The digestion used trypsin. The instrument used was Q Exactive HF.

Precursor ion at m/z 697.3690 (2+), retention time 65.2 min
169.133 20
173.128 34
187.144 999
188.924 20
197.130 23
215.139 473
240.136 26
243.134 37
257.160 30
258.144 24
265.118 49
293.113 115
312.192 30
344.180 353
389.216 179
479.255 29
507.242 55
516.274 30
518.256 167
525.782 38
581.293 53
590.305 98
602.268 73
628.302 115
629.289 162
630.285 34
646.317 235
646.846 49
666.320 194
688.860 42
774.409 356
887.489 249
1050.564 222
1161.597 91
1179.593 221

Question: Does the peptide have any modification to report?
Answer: No reportable modification.

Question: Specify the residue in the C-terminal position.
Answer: K = lysine.

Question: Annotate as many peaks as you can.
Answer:
a2 187.144
b2 215.139
y7 774.409
b3 344.180
y8 887.489
y6 646.317
y9 1050.564
y10 1179.593
y4 389.216
y5 518.256
y6-NH3 629.289
y6-H2O 628.302
int(EY) 293.113
y10++ 590.305
y10-H2O 1161.597
b4 507.242
y10-H2O++ 581.293
int(EY-CO) 265.118
y11++ 646.846
precursor-NH3++ 688.860
y9++ 525.782
int(LE) 243.134
y2-H2O 257.160
y2-NH3 258.144
b2-H2O 197.130

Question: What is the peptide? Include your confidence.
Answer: TLEYLKQEGGQK (0.99)

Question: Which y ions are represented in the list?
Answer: y4, y5, y6, y7, y8, y9, y10 and y11.

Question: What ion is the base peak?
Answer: The signal at m/z 187.144 corresponds to a2, namely the first 2 residues (TL), charge 1+, minus CO.